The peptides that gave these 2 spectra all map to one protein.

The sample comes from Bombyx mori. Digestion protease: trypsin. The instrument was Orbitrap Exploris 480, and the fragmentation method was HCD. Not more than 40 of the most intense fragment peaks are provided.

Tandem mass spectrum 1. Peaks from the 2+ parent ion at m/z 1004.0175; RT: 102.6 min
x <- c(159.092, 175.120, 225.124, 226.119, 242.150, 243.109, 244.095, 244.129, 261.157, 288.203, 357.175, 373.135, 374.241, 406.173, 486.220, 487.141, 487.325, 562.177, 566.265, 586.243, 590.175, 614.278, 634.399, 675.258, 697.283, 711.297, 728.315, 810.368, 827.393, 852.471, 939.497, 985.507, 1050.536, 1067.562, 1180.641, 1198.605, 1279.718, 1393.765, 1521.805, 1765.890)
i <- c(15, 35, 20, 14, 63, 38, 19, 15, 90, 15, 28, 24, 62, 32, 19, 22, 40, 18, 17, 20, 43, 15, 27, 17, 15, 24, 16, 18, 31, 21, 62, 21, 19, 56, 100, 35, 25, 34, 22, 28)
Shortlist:
1. LQDEQNVLQSSMFIINK (confident)
Explained peaks: 225.124 [b2-17]; 242.150 [b2]; 243.109 [int. QN]; 244.095 [int. QD]; 244.129 [y2-17]; 261.157 [y2]; 357.175 [b3]; 373.135 [int. QDE]; 374.241 [y3]; 486.220 [b4]; 487.325 [y4]; 614.278 [b5]; 634.399 [y5]; 711.297 [b6-17]; 728.315 [b6]; 810.368 [b7-17]; 827.393 [b7]; 852.471 [y7]; 939.497 [y8]; 1050.536 [b9-18]; 1067.562 [y9]; 1180.641 [y10]; 1279.718 [y11]; 1393.765 [y12]; 1521.805 [y13]; 1765.890 [y15]

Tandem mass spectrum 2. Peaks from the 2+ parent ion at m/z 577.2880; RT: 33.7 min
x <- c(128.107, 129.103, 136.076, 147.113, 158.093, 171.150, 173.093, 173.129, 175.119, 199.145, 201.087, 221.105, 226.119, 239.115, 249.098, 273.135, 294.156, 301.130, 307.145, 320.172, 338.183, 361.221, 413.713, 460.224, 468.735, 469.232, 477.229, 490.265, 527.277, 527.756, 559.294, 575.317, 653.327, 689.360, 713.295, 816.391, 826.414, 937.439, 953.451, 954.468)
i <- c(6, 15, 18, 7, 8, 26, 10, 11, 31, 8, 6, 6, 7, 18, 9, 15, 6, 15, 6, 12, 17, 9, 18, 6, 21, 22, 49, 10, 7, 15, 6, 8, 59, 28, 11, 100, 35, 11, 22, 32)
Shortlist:
1. VTHYYEVSR (confident)
Explained peaks: 136.076 [imm Y]; 158.093 [y1-17]; 173.129 [a2]; 175.119 [y1]; 221.105 [int. TH-18]; 239.115 [int. TH]; 273.135 [int. HY-28]; 301.130 [int. HY]; 320.172 [b3-18]; 338.183 [b3]; 361.221 [y3]; 477.229 [y7^2+]; 490.265 [y4]; 527.756 [y8^2+]; 653.327 [y5]; 816.391 [y6]; 953.451 [y7]

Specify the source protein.
DNA repair protein RAD50 (A0A8R2LWW5).

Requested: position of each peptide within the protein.
LQDEQNVLQSSMFIINK (656-672), VTHYYEVSR (1282-1290).

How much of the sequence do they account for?
The covered part amounts to 26 of 1304 residues (2%).